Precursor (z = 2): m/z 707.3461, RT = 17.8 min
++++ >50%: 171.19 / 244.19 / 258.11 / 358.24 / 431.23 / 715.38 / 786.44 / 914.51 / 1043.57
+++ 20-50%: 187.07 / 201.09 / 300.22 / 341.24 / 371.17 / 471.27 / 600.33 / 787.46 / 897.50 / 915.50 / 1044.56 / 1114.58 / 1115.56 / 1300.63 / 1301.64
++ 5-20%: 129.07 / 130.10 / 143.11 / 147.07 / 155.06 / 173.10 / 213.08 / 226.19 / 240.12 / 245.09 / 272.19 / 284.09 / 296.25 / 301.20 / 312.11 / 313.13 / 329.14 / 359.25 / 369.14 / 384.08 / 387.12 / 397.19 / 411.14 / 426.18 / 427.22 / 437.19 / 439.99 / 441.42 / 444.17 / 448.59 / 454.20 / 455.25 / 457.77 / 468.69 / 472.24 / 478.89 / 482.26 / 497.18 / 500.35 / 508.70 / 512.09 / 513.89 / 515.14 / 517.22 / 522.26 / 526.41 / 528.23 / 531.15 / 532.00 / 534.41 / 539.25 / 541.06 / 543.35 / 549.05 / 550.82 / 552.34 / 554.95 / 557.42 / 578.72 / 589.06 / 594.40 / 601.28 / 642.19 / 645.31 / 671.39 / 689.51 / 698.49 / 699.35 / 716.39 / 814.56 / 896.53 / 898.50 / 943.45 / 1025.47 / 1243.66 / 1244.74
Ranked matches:
1) EPGSKENEAPIDK | 99%
Modifications: none
Chemical formula: C59H96N16O24
Calculated monoisotopic mass: 1412.6783 Da
Matched intensity: 33%
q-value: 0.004
Protein's organism: Ruminiclostridium cellulolyticum
Neutral mass: 1412.678 Da
Residues whose order the peaks leave open: E1-P2, N7-E8, A9-D12
Ions assigned: y1 (147.07); y5 (543.35); y7 (786.44); y8 (915.50); y9 (1043.57); y9++ (522.26); y11++ (594.40); b3 (284.09); b4 (371.17); y1-H2O (129.07); y2-H2O (244.19); y3-NH3 (358.24); y5-NH3 (526.41); y8-H2O (897.50); b5-NH3 (482.26); a5 (471.27); precursor-H2O++ (698.49); y3-NH3 isotope (359.25); y7 isotope (787.46); y8-H2O isotope (898.50); y9 isotope (1044.56)

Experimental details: Experimental condition: organism: Ruminiclostridium cellulolyticum + Desulfovibrio vulgaris + Methanospirillum hungatei + Methanosaeta concilii; strain: H10 + Hildenborough + JF-1 + GP6; material: cells (quad-culture cell pellet); medium: modified VM medium with 10 g/L cellulose. Enzyme: trypsin. Fragmentation by HCD; spectra measured on LTQ Orbitrap Elite. Fragment tolerance: 0.5 m/z.